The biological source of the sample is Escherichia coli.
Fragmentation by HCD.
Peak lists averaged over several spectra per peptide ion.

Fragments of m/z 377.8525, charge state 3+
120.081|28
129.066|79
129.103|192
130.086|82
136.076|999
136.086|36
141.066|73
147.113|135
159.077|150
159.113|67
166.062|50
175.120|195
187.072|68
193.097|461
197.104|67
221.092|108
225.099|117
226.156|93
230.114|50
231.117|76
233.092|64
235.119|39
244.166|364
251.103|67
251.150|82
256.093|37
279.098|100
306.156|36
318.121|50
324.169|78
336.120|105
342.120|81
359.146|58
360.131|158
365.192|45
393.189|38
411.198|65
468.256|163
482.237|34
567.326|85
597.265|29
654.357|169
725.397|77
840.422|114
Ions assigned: {"147.113": "y1", "244.166": "y2", "468.256": "y4", "567.326": "y5", "654.357": "y6", "725.397": "y7", "840.422": "y8", "129.066": "b2", "129.103": "y1-H2O", "130.086": "y1-NH3", "226.156": "y2-H2O", "141.066": "internal AS-H2O", "159.077": "internal AS", "187.072": "internal DA", "193.097": "internal GY-CO", "197.104": "internal SH-CO", "221.092": "internal GY", "225.099": "internal SH", "235.119": "internal HP", "251.103": "internal YD-CO", "279.098": "internal YD", "306.156": "internal VSH-H2O", "324.169": "internal VSH", "336.120": "internal GYD", "411.198": "internal SVSH", "136.076": "immonium Y"}
Suggested sequence: AGYDASVSHPK
ID confidence: secure, 99%
Modifications: none
Molecular formula: C49H74N14O17
Theoretical neutral mass: 1130.5356 Da
Explained intensity: 78%
Source protein: Copper-exporting P-type ATPase (copA, Q59385)
Protein positions: 59-69
Protein's organism: Escherichia coli